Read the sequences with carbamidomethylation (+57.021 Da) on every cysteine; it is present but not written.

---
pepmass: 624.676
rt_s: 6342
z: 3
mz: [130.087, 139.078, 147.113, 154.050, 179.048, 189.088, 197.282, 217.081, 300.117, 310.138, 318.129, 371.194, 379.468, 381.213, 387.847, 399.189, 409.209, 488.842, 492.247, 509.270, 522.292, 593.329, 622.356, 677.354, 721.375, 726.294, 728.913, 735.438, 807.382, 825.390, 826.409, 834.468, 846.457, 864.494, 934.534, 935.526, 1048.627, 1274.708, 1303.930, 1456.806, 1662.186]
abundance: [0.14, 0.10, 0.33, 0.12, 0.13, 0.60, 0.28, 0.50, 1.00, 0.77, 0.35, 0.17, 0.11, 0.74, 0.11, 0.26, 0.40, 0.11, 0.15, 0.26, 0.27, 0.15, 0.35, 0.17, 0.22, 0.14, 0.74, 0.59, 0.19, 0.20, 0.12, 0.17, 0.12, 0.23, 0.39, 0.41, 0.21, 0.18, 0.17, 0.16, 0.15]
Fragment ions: 147.113 is y1; 381.213 is y3; 509.270 is y4; 622.356 is y5; 735.438 is y6; 934.534 is y8; 217.081 is b2; 318.129 is b3; 825.390 is b8; 130.087 is y1-17; 492.247 is y4-17; 300.117 is b3-18; 399.189 is b4-18; 807.382 is b8-18; 189.088 is a2; 310.138 is internal-PPD; 409.209 is internal-VPPD; 522.292 is internal-PPDVL; 593.329 is internal-PPDVLA
Sequence: SETVPPDVLAQLIQSFK
Certainty: very high
Mods: none | Matched intensity: 64% | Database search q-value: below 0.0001 | Protein match: Uncharacterized protein (SMACR_04438, A0A8S9A540) | Taxon: Sordaria macrospora | Order not shown by the fragments: S1-E2, V4-V8, A10-Q11, S15-F16

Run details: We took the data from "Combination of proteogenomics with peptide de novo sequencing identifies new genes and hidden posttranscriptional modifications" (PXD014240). The sample was prepared from Sordaria macrospora. The peptides come from proteins digested with trypsin.